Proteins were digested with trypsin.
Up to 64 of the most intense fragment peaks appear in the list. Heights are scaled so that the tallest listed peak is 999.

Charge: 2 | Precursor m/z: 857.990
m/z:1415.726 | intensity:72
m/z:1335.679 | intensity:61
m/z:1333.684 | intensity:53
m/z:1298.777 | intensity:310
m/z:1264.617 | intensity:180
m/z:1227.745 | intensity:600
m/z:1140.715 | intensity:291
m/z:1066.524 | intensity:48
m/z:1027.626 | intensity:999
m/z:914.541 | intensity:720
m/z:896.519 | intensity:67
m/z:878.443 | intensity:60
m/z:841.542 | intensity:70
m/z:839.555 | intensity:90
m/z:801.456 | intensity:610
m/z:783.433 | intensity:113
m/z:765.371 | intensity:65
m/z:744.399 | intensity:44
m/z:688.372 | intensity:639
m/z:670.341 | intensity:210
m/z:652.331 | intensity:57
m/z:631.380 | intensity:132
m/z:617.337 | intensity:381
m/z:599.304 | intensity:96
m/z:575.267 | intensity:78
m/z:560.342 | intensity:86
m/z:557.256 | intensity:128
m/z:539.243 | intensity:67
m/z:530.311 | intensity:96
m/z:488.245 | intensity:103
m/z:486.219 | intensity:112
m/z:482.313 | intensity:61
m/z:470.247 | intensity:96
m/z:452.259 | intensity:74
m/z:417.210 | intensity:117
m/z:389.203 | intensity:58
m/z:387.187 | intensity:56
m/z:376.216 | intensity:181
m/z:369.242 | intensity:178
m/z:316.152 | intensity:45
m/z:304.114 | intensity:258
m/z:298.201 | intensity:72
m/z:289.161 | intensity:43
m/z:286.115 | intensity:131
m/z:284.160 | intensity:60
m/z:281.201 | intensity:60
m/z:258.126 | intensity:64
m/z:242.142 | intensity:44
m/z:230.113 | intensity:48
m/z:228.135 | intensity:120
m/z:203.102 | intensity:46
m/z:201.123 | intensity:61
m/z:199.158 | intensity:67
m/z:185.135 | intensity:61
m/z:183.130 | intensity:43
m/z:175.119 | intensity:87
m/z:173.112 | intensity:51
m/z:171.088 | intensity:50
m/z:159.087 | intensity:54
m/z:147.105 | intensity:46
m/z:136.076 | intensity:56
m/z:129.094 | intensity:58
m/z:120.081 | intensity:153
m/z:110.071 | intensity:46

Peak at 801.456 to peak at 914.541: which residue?
The peaks are 113.085 apart, matching leucine or isoleucine (L/I) with residue mass 113.084.

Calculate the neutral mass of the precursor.
Using (m/z − 1.00728) × 2, the mass is 1713.965 Da.

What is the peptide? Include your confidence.
TSDLASIILLASLQNR
Confidence: 99%

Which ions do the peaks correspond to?
  175.12 y1+
  201.12 SI internal
  289.16 y2+
  304.11 b3+
  316.15 SDL internal
  387.19 SDLA internal
  530.31 y4+
  557.26 b6-H2O+
  575.27 b6+
  617.34 y5+
  670.34 b7-H2O+
  688.37 y6+
  783.43 b8-H2O+
  801.46 y7+
  896.52 b9-H2O+
  914.54 y8+
  1027.63 y9+
  1140.72 y10+
  1227.75 y11+

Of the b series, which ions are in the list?
b3 and b6.

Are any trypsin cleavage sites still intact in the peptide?
None.

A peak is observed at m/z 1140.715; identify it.
m/z 1140.715 represents y10+, namely the last 10 residues (IILLASLQNR), charge 1+.

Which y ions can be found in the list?
y1, y2, y4, y5, y6, y7, y8, y9, y10 and y11.